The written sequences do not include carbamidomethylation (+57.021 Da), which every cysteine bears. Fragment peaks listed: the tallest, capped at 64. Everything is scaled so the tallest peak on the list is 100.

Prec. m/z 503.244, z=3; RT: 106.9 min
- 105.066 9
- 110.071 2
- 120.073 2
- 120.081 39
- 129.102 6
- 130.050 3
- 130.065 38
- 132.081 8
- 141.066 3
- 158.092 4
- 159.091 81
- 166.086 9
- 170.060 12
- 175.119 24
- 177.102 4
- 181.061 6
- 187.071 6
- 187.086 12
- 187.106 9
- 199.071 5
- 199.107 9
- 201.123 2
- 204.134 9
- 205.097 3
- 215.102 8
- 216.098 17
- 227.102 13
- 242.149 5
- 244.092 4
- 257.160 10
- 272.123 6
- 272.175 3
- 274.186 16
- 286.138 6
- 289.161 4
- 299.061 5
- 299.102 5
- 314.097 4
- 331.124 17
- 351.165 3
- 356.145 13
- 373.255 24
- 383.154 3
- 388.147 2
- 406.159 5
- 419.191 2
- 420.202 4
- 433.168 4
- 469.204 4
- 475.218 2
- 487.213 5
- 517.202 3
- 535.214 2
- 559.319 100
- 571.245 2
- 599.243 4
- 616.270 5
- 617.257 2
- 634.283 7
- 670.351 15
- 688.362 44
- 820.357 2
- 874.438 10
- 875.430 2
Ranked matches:
* SQDVGFWEGEVVR 0.99
PTMs: none; Molecular formula: C67H98N18O22; Theoretical neutral mass: 1506.7103 Da; Intensity explained: 70%; Bonds covered: 9 of 12; Neutral mass: 1506.710 Da; Order taken from the database: S1-Q2, V4-G5, G9-E10
Fragment ions: 175.119 (y1); 274.186 (y2); 373.255 (y3); 559.319 (y5); 688.362 (y6); 874.438 (y7); 216.098 (b2); 331.124 (b3); 487.213 (b5); 634.283 (b6); 820.357 (b7); 158.092 (y1-17); 257.160 (y2-17); 670.351 (y6-18); 199.071 (b2-17); 314.097 (b3-17); 469.204 (b5-18); 616.270 (b6-18); 617.257 (b6-17); 177.102 (int(GF-28)); 187.071 (int(EG)); 187.106 (int(DV-28)); 205.097 (int(GF)); 215.102 (int(DV)); 244.092 (int(QD)); 272.123 (int(DVG)); 286.138 (int(GEV)); 419.191 (int(DVGF)); 120.081 (imm F); 159.091 (imm W)

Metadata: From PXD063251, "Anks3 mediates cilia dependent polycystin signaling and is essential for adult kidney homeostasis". This sample is of Mus musculus origin. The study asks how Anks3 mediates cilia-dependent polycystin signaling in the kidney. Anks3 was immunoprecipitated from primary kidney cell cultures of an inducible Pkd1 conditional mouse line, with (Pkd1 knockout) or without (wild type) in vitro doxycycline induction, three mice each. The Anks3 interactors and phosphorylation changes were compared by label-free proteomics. Experimental condition: strain: Pkd1 flox/flox; Pax8rtTA; TetOCre; material: primary kidney cell culture; extract: anti-Anks3 immunoprecipitate, 75 kDa gel band. Protease: trypsin. The measurements were made on Q Exactive Plus.